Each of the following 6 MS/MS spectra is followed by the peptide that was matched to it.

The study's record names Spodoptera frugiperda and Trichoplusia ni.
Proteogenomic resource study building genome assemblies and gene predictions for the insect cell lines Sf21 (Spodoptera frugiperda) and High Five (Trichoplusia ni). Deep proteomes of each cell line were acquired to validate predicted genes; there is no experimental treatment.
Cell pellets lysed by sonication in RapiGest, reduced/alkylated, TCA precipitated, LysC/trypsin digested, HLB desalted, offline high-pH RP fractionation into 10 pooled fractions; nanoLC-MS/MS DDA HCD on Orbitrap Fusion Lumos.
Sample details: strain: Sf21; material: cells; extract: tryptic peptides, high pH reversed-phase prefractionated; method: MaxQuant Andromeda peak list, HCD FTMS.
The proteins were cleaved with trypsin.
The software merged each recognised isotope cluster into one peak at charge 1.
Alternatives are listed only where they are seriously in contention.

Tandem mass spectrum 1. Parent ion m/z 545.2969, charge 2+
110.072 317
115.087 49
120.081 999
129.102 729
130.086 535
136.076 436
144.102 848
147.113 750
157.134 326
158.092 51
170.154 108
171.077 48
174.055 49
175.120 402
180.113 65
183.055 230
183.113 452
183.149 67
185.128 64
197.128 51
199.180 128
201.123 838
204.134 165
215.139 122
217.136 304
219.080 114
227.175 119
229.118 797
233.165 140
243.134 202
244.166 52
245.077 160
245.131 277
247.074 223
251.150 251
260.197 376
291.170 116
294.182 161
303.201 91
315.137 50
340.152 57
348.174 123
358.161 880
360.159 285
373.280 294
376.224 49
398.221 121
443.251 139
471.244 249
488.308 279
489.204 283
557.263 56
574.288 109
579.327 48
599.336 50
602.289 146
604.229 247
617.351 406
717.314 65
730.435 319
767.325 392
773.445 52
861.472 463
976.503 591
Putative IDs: {"IDMLEDLLK": "99%"}
Calculated mass: 1088.5787 Da
Fragment annotation:
- 129.102: y1-H2O
- 130.086: y1-NH3
- 147.113: y1
- 201.123: a2
- 229.118: b2
- 260.197: y2
- 340.152: internal-LED-H2O
- 358.161: internal-LED
- 360.159: b3
- 373.280: y3
- 471.244: internal-LEDL
- 488.308: y4
- 489.204: internal-DMLE
- 574.288: a5
- 599.336: y5-H2O
- 602.289: b5
- 617.351: y5
- 717.314: b6
- 730.435: y6
- 861.472: y7
- 976.503: y8

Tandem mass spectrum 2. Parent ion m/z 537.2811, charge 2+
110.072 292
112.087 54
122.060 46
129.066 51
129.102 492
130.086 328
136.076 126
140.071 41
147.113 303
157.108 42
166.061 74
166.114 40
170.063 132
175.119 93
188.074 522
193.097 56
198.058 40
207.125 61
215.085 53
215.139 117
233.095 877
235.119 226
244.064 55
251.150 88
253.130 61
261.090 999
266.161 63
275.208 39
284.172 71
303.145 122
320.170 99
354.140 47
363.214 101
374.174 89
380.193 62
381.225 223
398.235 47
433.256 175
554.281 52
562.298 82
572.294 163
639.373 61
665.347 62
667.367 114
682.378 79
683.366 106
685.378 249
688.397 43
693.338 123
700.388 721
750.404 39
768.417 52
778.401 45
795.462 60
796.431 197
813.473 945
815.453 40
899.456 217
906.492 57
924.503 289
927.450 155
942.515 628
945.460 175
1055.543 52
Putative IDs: {"MEIYRPHK": "99%"}
Calculated mass: 1072.5488 Da
Fragment annotation:
- 110.072: imm(H)
- 112.087: imm(R-NH3)
- 129.102: y1-H2O
- 130.086: y1-NH3
- 136.076: imm(Y)
- 147.113: y1
- 207.125: internal-PH-CO
- 233.095: a2
- 235.119: internal-PH
- 261.090: b2
- 266.161: y2-H2O
- 284.172: y2
- 320.170: internal-YR
- 363.214: y3-H2O
- 374.174: b3
- 381.225: y3
- 433.256: internal-IYR
- 554.281: internal-YRPH
- 562.298: internal-EIYR
- 665.347: a5
- 683.366: y5-NH3
- 693.338: b5
- 700.388: y5
- 813.473: y6
- 899.456: a7
- 924.503: y7-H2O
- 927.450: b7
- 942.515: y7

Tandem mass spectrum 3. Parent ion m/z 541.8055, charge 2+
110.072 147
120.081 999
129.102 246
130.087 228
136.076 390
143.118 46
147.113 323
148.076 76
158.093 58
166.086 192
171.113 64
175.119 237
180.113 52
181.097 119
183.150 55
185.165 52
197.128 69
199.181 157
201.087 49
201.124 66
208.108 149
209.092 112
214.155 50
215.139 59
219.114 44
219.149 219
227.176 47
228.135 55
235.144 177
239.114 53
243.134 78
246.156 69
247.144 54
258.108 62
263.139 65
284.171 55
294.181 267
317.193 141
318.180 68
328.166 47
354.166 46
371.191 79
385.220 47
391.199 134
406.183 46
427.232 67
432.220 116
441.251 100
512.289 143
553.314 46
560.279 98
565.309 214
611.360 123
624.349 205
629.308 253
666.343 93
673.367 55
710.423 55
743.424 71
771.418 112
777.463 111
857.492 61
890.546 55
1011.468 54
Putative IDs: {"QPFVVAFFK": "99%"}
Calculated mass: 1081.5961 Da
Fragment annotation:
- 120.081: imm(F)
- 129.102: y1-H2O
- 130.087: y1-NH3
- 147.113: y1
- 208.108: b2-H2O
- 209.092: b2-NH3
- 294.181: y2
- 318.180: internal-VAF
- 441.251: y3
- 512.289: y4
- 553.314: b5-H2O
- 611.360: y5
- 624.349: b6-H2O
- 710.423: y6
- 771.418: b7-H2O
- 857.492: y7

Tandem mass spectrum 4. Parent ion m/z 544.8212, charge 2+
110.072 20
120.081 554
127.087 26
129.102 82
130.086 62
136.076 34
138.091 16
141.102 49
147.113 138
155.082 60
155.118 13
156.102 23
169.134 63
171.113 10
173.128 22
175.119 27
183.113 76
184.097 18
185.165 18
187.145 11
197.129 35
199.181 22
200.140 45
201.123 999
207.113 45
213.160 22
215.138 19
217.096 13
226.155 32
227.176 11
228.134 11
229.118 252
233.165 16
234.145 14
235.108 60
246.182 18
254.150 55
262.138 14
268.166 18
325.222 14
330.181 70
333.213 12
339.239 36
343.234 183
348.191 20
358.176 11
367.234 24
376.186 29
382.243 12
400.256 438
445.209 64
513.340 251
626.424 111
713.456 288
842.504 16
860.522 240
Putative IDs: {"DLFSIIGPVK": "99%"}
Calculated mass: 1087.6277 Da
Fragment annotation:
- 120.081: imm(F)
- 127.087: internal-GP-CO
- 129.102: y1-H2O
- 130.086: y1-NH3
- 147.113: y1
- 155.082: internal-GP
- 169.134: internal-PV-CO
- 171.113: internal-IG
- 197.129: internal-PV
- 199.181: internal-II-CO
- 201.123: a2
- 207.113: internal-FS-CO
- 217.096: internal-FS-H2O
- 227.176: internal-II
- 229.118: b2
- 235.108: internal-FS
- 246.182: y2
- 254.150: internal-GPV
- 268.166: internal-IGP
- 325.222: y3-H2O
- 343.234: y3
- 348.191: a3
- 358.176: b3-H2O
- 367.234: internal-IGPV
- 376.186: b3
- 382.243: y4-H2O
- 400.256: y4
- 445.209: b4-H2O
- 513.340: y5
- 626.424: y6
- 713.456: y7
- 860.522: y8

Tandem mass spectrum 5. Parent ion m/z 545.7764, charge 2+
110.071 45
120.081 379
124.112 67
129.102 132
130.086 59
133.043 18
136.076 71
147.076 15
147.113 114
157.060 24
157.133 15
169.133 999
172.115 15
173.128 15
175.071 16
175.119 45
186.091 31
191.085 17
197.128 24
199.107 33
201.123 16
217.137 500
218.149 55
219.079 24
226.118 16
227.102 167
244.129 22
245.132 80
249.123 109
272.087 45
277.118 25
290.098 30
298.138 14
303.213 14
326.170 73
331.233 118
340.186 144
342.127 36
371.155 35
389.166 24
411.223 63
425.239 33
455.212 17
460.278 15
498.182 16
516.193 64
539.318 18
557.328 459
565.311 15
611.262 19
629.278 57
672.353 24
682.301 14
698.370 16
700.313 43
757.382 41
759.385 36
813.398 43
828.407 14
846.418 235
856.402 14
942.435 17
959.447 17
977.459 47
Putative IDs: {"LMSSDPELAK": "99%"}
Calculated mass: 1089.5376 Da
Fragment annotation:
- 129.102: y1-H2O
- 130.086: y1-NH3
- 147.113: y1
- 201.123: y2-NH3
- 217.137: a2
- 218.149: y2
- 245.132: b2
- 272.087: internal-SSD-H2O
- 290.098: internal-SSD
- 331.233: y3
- 340.186: internal-PEL
- 342.127: internal-DPE
- 411.223: internal-PELA
- 455.212: internal-DPEL
- 460.278: y4
- 539.318: y5-H2O
- 557.328: y5
- 672.353: y6
- 759.385: y7
- 828.407: y8-H2O
- 846.418: y8
- 959.447: y9-H2O
- 977.459: y9

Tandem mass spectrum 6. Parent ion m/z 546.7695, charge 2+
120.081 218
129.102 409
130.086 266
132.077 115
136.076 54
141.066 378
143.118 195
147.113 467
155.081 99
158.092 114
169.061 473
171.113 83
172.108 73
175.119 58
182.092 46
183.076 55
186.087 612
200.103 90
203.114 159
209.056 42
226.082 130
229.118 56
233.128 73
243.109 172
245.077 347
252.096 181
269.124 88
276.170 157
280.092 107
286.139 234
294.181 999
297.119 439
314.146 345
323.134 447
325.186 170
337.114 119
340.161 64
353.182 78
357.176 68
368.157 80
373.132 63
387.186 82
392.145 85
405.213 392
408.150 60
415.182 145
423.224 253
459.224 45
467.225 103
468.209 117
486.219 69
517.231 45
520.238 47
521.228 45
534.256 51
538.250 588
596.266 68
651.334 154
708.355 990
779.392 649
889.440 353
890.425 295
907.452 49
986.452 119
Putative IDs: {"ANQAGIDEFK": "99%"}
Calculated mass: 1091.5247 Da
Fragment annotation:
- 120.081: imm(F)
- 129.102: y1-H2O
- 130.086: y1-NH3
- 143.118: internal-GI-CO
- 147.113: y1
- 158.092: a2
- 169.061: b2-NH3
- 171.113: internal-GI
- 172.108: internal-QA-CO
- 186.087: b2
- 200.103: internal-QA
- 229.118: internal-ID
- 243.109: internal-NQ
- 245.077: internal-DE
- 276.170: y2-H2O
- 286.139: internal-GID
- 294.181: y2
- 297.119: b3-NH3
- 314.146: b3
- 357.176: internal-AGID
- 368.157: b4-NH3
- 392.145: internal-DEF
- 405.213: y3-H2O
- 415.182: internal-GIDE
- 423.224: y3
- 520.238: y4-H2O
- 521.228: y4-NH3
- 538.250: y4
- 651.334: y5
- 708.355: y6
- 779.392: y7
- 889.440: y8-H2O
- 890.425: y8-NH3
- 907.452: y8